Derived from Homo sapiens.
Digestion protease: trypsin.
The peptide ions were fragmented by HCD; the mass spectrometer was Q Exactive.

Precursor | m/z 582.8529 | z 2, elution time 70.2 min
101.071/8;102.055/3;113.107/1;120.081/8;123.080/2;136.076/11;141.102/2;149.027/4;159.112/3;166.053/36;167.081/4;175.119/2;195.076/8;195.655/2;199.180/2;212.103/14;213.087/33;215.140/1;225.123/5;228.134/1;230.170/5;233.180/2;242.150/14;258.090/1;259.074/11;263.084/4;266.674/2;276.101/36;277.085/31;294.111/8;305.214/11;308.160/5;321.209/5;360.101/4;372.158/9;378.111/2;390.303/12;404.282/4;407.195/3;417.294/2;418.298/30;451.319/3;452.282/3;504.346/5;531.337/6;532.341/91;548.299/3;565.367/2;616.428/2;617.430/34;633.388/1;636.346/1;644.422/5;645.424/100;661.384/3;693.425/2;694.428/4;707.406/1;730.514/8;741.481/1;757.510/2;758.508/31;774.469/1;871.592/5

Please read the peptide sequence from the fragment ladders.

For the precursor at m/z 582.8529 in charge state 2+, the neutral mass is 1163.691 Da.

The y series goes from the C-terminus, and its starting value is water plus a proton (19.018):
y1 166.053: +147.035 = M(+15.99)
y2 294.111: +128.058 = Q
y3 407.195: +113.084 = L/I
Gap between the last y ion and the whole peptide (MH+): 757.50 = a gap of unknown composition

b series, read from the N-terminus, starting from a proton (1.007):
b1 418.298: +417.291 = L/I with the terminal +304.21
b2 532.341: +114.043 = N
b3 645.424: +113.083 = L/I
b4 758.508: +113.084 = L/I
b5 871.592: +113.084 = L/I
Step from the final b ion to the whole peptide (MH+ - H2O): 275.10 = a gap that may be M(+15.99) + Q (this step gives no order)

For the matched peptide, (tmtpro)-INLILQM(ox), the calculated mass is 1163.691 Da. The ladders do not distinguish L from I.

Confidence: 99%
Annotated peaks: imm. Q (101.071), y1-CH4SO (102.055), y1 (166.053), internal NL (228.134), internal LQ (242.150), y2-H2O (276.101), y2-NH3 (277.085), y2 (294.111), intact tag (305.214), a1 (390.303), y3 (407.195), b1 (418.298), a2 (504.346), b2 (532.341), a3 (617.430), b3 (645.424), a4 (730.514), b4-NH3 (741.481), b4 (758.508), b5 (871.592)